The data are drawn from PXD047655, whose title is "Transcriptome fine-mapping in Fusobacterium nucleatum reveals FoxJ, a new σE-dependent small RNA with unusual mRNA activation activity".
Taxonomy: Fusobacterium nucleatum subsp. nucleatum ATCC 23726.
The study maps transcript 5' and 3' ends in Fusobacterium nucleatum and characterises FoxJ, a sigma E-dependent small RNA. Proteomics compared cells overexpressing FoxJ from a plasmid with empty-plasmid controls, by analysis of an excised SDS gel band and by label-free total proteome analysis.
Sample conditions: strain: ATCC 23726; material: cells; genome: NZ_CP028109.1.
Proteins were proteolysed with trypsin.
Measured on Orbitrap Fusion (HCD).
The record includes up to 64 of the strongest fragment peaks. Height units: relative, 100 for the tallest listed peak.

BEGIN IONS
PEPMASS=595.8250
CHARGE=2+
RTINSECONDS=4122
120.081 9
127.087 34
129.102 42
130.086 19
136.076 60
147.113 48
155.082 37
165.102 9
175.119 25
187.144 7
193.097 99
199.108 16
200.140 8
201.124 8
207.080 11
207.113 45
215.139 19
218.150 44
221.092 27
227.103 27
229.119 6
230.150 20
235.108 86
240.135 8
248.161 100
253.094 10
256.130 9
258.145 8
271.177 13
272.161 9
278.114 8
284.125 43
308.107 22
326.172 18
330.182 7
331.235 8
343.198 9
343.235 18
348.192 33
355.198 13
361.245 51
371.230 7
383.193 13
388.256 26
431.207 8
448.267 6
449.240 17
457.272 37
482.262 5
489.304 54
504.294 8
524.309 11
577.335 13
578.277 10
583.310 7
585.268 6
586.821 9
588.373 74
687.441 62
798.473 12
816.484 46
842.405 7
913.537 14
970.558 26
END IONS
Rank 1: GYGPEVVTGIAK
How sure: 50%
Other contenders: GYGPEVVTGLAK (prob. 50%)
The sequence fits with Ile and with Leu.
Precursor neutral mass: 1189.635 Da
Fragment annotation for the first candidate: 147.113 (y1); 218.150 (y2); 331.235 (y3); 388.256 (y4); 489.304 (y5); 588.373 (y6); 687.441 (y7); 816.484 (y8); 913.537 (y9); 457.272 (y9 2+); 970.558 (y10); 221.092 (b2); 278.114 (b3); 129.102 (y1-H2O); 130.086 (y1-NH3); 200.140 (y2-H2O); 201.124 (y2-NH3); 371.230 (y4-NH3); 798.473 (y8-H2O); 448.267 (y9-H2O 2+); 585.268 (b6-H2O); 842.405 (b9-H2O); 193.097 (a2); 586.821 (precursor-H2O 2+); 127.087 (int GP-CO); 155.082 (int GP); 199.108 (int PE-CO); 227.103 (int PE); 229.119 (int EV); 240.135 (int VTG-H2O); 258.145 (int VTG); 272.161 (int TGI); 284.125 (int GPE); 326.172 (int PEV); 343.198 (int TGIA); 383.193 (int GPEV); 583.310 (int PEVVTG); 136.076 (imm(Y))